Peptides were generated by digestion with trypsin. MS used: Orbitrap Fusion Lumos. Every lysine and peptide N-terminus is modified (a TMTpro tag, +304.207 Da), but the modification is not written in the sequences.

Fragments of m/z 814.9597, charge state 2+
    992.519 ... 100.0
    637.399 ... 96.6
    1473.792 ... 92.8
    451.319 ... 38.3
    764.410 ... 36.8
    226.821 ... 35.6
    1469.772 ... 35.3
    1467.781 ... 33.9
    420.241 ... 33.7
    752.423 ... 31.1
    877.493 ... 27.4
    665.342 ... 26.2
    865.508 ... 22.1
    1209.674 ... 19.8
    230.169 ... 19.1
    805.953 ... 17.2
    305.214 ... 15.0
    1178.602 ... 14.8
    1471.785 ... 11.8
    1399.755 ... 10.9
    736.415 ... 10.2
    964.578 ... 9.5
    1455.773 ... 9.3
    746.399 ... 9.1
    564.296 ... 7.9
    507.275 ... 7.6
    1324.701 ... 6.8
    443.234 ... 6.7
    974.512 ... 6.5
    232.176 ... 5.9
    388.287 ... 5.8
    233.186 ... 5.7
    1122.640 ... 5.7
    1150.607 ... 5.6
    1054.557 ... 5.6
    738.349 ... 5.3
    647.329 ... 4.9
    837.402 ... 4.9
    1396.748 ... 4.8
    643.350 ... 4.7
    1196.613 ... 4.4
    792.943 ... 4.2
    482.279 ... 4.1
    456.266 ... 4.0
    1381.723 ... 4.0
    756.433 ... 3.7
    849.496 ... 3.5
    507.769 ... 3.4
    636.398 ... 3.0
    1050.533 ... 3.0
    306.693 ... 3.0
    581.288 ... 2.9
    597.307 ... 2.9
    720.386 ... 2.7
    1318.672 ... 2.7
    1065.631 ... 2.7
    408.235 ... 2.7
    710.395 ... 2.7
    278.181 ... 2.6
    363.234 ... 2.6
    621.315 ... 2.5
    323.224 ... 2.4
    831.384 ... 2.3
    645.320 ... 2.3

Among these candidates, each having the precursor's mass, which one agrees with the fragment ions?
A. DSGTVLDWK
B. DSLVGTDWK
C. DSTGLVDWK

Pick A, DSGTVLDWK.

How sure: almost certain, 99%
Labelled peaks: cleaved tag = 305.21, b1 = 420.24, y1 = 451.32, b2 = 507.28, b3 = 564.30, y2 = 637.40, b4-H2O = 647.33, b4 = 665.34, a5 = 736.42, b5-H2O = 746.40, y3 = 752.42, b5 = 764.41, p-H2O++ = 805.95, a6 = 849.50, y4 = 865.51, b6 = 877.49, y5 = 964.58, b7-H2O = 974.51, b7 = 992.52, y6 = 1065.63, y7 = 1122.64, a8 = 1150.61, b8 = 1178.60, y8 = 1209.67